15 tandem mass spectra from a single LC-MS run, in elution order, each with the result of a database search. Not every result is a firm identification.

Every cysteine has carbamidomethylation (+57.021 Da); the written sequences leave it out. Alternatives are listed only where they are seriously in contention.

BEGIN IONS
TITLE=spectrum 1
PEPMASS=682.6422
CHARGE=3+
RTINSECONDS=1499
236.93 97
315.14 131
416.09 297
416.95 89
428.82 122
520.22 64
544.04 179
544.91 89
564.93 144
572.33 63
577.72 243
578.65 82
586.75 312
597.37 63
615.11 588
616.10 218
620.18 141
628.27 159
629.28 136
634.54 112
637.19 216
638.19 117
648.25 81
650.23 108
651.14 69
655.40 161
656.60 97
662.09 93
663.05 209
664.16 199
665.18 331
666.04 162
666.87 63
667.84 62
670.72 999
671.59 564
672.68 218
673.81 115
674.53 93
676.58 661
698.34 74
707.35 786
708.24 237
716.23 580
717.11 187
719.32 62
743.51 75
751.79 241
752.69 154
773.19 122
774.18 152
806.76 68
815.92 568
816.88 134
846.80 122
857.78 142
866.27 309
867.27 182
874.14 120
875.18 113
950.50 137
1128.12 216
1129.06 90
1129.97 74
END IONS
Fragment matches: 315.14: y3, 416.09: y4, 544.04: y5, 615.11: y6, 773.19: y8, 874.14: y9, 586.75: b11(2+), 637.19: b12(2+), 716.23: b14(2+), 751.79: b15(2+), 815.92: b16(2+), 866.27: b17(2+), 950.50: b19(2+), 572.33: y12-18(2+), 577.72: b11-18(2+), 628.27: b12-18(2+), 707.35: b14-18(2+), 806.76: b16-18(2+), 676.58: precursor-18(3+), 416.95: y4+i, 616.10: y6+i
Rank 1: GGEHEM[+15.9949]EVDTATSAAQTPAK 90%
Cleavages seen: 7 of 19

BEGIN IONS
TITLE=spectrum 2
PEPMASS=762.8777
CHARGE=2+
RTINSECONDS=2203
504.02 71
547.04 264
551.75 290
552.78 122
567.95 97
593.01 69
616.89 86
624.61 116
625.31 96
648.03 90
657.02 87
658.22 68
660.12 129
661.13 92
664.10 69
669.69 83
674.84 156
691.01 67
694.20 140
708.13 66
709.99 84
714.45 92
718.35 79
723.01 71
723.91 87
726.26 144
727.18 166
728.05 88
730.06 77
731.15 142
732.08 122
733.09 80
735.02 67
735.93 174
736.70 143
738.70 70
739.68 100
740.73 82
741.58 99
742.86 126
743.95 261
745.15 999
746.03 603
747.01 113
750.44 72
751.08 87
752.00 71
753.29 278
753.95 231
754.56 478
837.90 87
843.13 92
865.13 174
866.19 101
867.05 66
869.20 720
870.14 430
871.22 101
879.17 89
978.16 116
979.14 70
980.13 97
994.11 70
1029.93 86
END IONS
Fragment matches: 593.01: y5, 664.10: y6, 751.08: y7, 865.13: y8, 978.16: y9, 547.04: b5, 660.12: b6, 753.95: precursor-18(2+), 754.56: precursor-17(2+), 866.19: y8+i, 979.14: y9+i
Rank 1: YIQAALNSANNSMK 90%
Cleavages seen: 5 of 13

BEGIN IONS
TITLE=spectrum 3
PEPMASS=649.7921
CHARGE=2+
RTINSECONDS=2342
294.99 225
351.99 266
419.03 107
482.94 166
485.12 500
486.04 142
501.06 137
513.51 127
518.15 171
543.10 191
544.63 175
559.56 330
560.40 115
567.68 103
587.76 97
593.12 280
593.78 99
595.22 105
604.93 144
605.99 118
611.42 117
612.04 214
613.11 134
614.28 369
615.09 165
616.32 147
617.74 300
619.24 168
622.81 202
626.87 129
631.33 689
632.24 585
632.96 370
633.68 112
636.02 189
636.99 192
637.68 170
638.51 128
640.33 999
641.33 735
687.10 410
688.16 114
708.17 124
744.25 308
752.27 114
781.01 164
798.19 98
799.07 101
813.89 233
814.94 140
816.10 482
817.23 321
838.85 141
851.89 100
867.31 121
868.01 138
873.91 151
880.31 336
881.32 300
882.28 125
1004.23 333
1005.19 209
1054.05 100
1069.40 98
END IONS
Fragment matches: 485.12: y5, 687.10: y7, 816.10: y8, 1004.23: y10, 294.99: b2, 351.99: b3, 482.94: b4, 612.04: b5, 813.89: b7, 798.19: y8-18, 640.33: precursor-18(2+), 486.04: y5+i, 688.16: y7+i, 814.94: b7+i, 817.23: y8+i, 1005.19: y10+i
Rank 1: M[+15.9949]FGMESDPAAVK 90%
Cleavages seen: 5 of 11

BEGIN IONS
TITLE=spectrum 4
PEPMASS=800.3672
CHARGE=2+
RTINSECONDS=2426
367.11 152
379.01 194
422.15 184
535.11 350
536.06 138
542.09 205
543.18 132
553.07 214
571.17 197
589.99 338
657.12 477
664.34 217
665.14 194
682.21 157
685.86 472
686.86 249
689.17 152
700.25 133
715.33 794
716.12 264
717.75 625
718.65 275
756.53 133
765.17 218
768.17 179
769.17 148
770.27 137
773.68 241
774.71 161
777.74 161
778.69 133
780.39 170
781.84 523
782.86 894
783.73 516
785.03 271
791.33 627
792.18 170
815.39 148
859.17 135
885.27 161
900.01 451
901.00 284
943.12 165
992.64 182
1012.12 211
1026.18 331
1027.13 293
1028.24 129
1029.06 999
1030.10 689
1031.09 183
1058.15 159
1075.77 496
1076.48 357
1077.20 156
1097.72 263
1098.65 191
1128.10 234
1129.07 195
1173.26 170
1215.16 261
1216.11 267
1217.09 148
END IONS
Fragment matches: 379.01: y3, 542.09: y4, 657.12: y5, 785.03: y6, 900.01: y7, 1029.06: y8, 1128.10: y9, 1215.16: y10, 715.33: y12(2+), 571.17: b6, 700.25: b7, 943.12: b9, 1058.15: b10, 1012.12: y8-17, 553.07: b6-18, 682.21: b7-18, 791.33: precursor-18(2+), 901.00: y7+i, 1030.10: y8+i, 1129.07: y9+i
Rank 1: AVTLSVEDQDYM[+15.9949]GR 99%
Cleavages seen: 9 of 13

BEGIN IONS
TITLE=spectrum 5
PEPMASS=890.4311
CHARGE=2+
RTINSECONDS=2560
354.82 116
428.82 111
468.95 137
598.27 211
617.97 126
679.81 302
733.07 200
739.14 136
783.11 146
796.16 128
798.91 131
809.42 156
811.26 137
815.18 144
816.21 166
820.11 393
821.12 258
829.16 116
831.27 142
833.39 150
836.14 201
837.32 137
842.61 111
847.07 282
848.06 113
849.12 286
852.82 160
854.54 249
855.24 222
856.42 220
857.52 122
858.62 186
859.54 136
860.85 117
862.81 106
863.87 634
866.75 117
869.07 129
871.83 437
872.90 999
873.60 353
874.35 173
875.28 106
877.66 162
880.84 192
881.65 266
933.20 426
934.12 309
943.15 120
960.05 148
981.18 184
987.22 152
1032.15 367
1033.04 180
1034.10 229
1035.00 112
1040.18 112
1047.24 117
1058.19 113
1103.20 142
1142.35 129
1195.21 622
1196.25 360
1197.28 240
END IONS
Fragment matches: 617.97: y5, 733.07: y6, 820.11: y7, 933.20: y8, 1032.15: y9, 1103.20: y10, 847.07: b8, 1047.24: b10, 829.16: b8-18, 821.12: y7+i, 848.06: b8+i, 934.12: y8+i, 1033.04: y9+i
Rank 1: LSCTSQAVLSDNTLDR 90%
Cleavages seen: 6 of 15

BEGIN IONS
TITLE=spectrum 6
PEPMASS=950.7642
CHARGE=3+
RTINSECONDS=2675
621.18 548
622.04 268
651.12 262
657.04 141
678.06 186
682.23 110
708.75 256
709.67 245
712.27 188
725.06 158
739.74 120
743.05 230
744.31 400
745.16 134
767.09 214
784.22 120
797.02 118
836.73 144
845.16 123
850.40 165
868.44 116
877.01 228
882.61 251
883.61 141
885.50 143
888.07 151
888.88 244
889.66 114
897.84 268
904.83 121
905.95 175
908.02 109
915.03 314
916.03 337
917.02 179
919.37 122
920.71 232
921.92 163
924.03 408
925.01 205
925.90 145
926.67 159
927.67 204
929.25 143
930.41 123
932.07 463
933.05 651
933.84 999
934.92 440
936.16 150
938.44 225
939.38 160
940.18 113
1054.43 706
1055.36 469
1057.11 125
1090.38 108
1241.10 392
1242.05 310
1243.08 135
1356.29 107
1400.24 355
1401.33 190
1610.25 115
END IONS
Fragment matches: 784.22: y8, 621.18: y13(2+), 850.40: y18(2+), 1054.43: y22(2+), 1090.38: y23(2+), 938.44: y10-18, 939.38: y10-18+i
Rank 1: SVPSGEDAPLPTGSSLNPSTGDSSSSSSDK 60%

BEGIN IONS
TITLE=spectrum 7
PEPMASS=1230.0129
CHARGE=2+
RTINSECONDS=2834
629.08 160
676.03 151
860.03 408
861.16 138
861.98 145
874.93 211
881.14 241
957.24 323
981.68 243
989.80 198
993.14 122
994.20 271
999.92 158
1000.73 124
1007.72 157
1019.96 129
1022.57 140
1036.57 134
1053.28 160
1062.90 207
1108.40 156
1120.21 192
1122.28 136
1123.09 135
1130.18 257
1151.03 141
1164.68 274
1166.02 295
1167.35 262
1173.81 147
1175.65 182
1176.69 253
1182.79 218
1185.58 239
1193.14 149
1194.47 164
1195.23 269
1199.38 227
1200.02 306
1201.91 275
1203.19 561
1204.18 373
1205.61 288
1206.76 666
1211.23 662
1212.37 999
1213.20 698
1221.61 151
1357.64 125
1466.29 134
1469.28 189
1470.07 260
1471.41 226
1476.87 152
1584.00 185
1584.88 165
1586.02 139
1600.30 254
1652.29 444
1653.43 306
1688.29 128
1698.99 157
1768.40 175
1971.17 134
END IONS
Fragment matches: 999.92: y16(2+), 1130.18: y18(2+), 629.08: b5-18
Rank 1: EAMEWLDDNQSAEKEDYEEK 60%

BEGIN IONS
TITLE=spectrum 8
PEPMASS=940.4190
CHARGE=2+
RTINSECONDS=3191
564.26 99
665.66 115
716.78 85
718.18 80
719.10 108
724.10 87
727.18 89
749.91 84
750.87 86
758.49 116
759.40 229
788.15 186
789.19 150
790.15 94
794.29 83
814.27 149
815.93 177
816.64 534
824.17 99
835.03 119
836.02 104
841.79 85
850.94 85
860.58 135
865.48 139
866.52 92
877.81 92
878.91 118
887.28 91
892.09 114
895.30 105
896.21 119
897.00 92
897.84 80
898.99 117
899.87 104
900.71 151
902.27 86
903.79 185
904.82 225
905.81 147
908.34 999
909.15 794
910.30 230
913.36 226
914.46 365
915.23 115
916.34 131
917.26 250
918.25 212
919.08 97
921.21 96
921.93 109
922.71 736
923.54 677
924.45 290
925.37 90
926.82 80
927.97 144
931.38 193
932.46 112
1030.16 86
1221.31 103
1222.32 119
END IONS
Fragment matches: 564.26: y4, 917.26: y7, 718.18: b6-17, 931.38: precursor-18(2+)
Rank 1: SFEWGQDLESHEM[+15.9949]LR 90%
Cleavages seen: 2 of 14

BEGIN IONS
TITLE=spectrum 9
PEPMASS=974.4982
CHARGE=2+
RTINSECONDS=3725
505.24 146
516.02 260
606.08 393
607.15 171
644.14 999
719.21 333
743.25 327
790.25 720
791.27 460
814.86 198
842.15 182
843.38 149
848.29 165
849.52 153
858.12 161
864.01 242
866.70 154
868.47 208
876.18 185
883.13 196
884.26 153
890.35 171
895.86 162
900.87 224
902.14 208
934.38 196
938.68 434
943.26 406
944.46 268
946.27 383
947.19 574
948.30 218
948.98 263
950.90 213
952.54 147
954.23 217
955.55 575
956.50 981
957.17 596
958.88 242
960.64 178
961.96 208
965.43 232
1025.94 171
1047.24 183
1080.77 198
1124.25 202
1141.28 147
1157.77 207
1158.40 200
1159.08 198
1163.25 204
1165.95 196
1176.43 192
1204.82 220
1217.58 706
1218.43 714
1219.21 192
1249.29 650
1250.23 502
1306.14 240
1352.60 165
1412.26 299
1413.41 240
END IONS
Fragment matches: 606.08: y6, 719.21: y7, 790.25: y8, 946.27: y10, 1047.24: y11, 1249.29: y13, 900.87: y18(2+), 1158.40: b11, 883.13: b8-18, 965.43: precursor-18(2+), 607.15: y6+i, 791.27: y8+i, 1250.23: y13+i
Rank 1: FSISTYSDTGVALTSTAVK 99%
Cleavages seen: 7 of 18

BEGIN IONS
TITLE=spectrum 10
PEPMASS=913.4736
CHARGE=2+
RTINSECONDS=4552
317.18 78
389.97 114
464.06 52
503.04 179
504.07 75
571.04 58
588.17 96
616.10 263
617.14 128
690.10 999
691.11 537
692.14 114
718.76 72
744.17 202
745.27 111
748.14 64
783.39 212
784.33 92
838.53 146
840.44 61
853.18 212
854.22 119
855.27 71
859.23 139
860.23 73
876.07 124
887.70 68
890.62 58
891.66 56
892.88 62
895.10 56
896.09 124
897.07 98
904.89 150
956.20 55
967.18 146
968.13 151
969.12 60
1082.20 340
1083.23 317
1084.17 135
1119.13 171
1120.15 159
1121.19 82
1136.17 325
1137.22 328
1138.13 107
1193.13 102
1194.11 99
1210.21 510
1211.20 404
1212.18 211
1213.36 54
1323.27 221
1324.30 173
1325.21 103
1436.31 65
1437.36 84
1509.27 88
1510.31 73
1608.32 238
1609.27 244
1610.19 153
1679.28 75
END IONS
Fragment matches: 464.06: y4, 690.10: y6, 853.18: y7, 967.18: y8, 1082.20: y9, 1210.21: y10, 1323.27: y11, 718.76: y12(2+), 783.39: y13(2+), 389.97: b3, 503.04: b4, 616.10: b5, 744.17: b6, 859.23: b7, 1136.17: b9, 956.20: b8-17, 588.17: a5, 504.07: b4+i, 617.14: b5+i, 691.11: y6+i, 745.27: b6+i, 854.22: y7+i, 860.23: b7+i, 1211.20: y10+i, 1324.30: y11+i
Rank 1: FLELLQDNYPEFVAK 99%
Cleavages seen: 9 of 14

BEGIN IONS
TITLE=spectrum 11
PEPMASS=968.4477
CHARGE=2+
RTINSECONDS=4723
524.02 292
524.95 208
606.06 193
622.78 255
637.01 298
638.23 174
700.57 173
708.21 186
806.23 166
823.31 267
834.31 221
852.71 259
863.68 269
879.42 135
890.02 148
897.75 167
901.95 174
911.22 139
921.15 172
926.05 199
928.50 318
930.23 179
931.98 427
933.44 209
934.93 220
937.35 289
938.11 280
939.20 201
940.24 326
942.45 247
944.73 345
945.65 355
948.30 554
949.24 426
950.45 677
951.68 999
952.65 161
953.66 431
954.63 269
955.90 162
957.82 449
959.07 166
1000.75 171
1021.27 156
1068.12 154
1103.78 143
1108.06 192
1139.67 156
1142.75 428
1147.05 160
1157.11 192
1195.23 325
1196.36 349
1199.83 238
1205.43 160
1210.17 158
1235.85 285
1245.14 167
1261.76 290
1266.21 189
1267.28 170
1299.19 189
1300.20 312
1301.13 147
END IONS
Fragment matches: 524.02: y3, 637.01: y4, 708.21: y5, 1195.23: y10, 1266.21: y11, 1157.11: b11, 1299.19: b13, 1210.17: b12-18, 1267.28: y11+i
Rank 1: DGGYNYASTDLAALWYR 90%
Cleavages seen: 6 of 16

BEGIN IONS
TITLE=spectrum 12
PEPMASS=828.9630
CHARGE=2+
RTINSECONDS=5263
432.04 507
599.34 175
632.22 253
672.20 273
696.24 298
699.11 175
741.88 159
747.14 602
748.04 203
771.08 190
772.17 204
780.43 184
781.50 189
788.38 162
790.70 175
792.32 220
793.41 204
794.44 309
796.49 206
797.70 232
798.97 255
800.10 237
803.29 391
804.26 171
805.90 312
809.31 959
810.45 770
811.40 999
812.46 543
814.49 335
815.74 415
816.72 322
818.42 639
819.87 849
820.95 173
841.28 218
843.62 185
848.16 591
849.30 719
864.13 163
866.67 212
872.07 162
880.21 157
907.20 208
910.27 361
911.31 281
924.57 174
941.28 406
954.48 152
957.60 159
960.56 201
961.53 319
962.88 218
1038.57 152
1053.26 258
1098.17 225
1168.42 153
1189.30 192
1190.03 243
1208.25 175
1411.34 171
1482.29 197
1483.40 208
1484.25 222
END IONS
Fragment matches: 432.04: y4, 632.22: y6, 747.14: y7, 848.16: y8, 961.53: y9, 1189.30: y11, 696.24: b7, 809.31: b8, 910.27: b9, 819.87: precursor-18(2+), 748.04: y7+i
Rank 1: GLIAIDLLTDTVDAAR 99%
Cleavages seen: 6 of 15

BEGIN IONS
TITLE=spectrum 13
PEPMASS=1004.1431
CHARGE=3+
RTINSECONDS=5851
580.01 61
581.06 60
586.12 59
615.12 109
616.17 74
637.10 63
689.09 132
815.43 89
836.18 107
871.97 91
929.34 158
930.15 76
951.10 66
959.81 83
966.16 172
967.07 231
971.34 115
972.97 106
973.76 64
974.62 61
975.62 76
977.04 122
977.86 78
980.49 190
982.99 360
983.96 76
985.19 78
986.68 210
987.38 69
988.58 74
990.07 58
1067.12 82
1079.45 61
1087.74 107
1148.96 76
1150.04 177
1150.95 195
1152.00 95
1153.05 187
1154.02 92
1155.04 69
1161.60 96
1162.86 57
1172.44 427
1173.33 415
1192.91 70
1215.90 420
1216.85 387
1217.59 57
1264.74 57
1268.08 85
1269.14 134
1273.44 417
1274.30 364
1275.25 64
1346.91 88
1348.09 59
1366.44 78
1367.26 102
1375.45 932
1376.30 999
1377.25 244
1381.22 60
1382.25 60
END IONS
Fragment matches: 689.09: y7, 836.18: y8, 951.10: y9, 1381.22: y13, 1067.12: y20(2+), 1172.44: y22(2+), 1215.90: y23(2+), 1273.44: y24(2+), 1346.91: y25(2+), 580.01: b5, 815.43: b15(2+), 871.97: b16(2+), 929.34: b17(2+), 972.97: b18(2+), 1087.74: b20(2+), 1161.60: b21(2+), 1375.45: y26(2+) or b26(2+), 1382.25: y13+i
Rank 1: LM[+15.9949]GFDSPIFNALAHVLDSDDFPSSGVDK 90%
Cleavages seen: 12 of 27

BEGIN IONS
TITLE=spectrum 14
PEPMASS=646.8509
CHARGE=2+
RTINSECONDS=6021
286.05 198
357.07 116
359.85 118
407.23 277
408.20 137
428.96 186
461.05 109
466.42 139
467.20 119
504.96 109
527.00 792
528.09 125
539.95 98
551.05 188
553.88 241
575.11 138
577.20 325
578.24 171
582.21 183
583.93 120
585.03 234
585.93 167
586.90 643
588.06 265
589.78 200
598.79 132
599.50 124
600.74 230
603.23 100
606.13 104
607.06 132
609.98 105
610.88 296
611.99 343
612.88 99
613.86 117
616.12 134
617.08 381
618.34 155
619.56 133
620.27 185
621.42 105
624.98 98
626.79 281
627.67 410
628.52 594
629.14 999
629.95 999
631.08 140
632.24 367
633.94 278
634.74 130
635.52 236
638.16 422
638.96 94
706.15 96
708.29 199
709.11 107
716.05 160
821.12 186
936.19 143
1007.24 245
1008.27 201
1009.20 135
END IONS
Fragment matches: 407.23: y3, 577.20: y5, 708.29: y6, 1007.24: y9, 553.88: y10(2+), 286.05: b3, 357.07: b4, 585.03: b6, 716.05: b7, 638.16: precursor-18(2+), 709.11: y6+i
Rank 1: DAVADIMGLLFK 90%
Cleavages seen: 6 of 11

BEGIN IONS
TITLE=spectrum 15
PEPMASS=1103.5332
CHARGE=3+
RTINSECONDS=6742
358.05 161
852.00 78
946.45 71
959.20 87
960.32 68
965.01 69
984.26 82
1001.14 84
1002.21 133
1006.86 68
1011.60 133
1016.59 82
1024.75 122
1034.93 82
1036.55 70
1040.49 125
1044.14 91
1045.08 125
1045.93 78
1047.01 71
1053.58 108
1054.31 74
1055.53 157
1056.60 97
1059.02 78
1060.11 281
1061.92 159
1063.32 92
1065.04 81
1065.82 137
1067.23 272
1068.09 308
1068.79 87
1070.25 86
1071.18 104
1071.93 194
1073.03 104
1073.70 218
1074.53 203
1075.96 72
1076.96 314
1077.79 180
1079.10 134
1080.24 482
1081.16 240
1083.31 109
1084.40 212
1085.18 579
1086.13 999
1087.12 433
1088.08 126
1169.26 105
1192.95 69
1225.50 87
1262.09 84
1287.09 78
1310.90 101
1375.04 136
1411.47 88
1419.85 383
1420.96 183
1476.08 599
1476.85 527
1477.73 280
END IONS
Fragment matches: 358.05: y3, 1024.75: y19(2+), 1287.09: y24(2+), 1169.26: b21(2+), 1225.50: b22(2+), 1419.85: b26(2+), 965.01: b18-18(2+), 1310.90: b24-18(2+), 1476.08: y13 or b27(2+)
Rank 1: NQEDYSDPQALSDLLGSLFNELSTEAINPK 90%
Cleavages seen: 6 of 29

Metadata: Digestion: trypsin. For these spectra the fragmentation method was CID. Fragments were measured at unit resolution, so match them within 0.5 m/z.